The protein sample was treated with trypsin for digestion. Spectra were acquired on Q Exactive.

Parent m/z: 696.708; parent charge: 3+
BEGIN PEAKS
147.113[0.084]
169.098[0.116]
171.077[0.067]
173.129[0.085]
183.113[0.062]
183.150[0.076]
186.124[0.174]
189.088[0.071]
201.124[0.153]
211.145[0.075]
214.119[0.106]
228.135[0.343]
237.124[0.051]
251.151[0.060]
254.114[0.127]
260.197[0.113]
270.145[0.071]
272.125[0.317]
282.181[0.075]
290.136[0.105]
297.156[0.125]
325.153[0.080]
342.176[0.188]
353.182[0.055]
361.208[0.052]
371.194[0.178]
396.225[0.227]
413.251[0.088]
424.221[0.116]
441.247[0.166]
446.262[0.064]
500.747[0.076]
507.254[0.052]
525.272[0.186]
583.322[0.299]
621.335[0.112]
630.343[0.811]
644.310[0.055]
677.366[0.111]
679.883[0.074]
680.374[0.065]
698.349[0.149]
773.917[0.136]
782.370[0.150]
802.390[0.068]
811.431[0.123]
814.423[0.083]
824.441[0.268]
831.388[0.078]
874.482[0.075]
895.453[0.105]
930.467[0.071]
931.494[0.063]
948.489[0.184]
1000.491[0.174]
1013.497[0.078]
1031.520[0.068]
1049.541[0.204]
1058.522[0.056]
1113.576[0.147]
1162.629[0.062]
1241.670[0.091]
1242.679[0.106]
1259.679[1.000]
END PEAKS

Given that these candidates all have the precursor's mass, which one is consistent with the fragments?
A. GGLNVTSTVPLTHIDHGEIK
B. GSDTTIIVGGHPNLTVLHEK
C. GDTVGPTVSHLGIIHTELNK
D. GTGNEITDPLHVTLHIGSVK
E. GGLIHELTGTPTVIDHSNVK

A, i.e. GGLNVTSTVPLTHIDHGEIK. A count of matched b and y ions gives 18 for A, 1 for B, 2 for C, 1 for D and 2 for E.

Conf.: confident
Matched peaks: y1 147.113; internal-TS-H2O 171.077; internal-VT-CO 173.129; internal-VT-H2O 183.113; internal-PL-CO 183.150; internal-NV-CO 186.124; internal-TS 189.088; internal-VT 201.124; internal-PL 211.145; internal-NV 214.119; b3 228.135; internal-HI 251.151; y2 260.197; internal-TST-H2O 272.125; internal-TST 290.136; b4-NH3 325.153; b4 342.176; a5 413.251; b5-NH3 424.221; b5 441.247; y4 446.262; y9++ 525.272; y5 583.322; y11-H2O++ 621.335; y11++ 630.343; internal-PLTHID 677.366; y12++ 679.883; y6 698.349; y14++ 773.917; y7 811.431; y15++ 824.441; y8 948.489; y9 1049.541; y10 1162.629; y11-H2O 1241.670; y11-H2O iso1 1242.679; y11 1259.679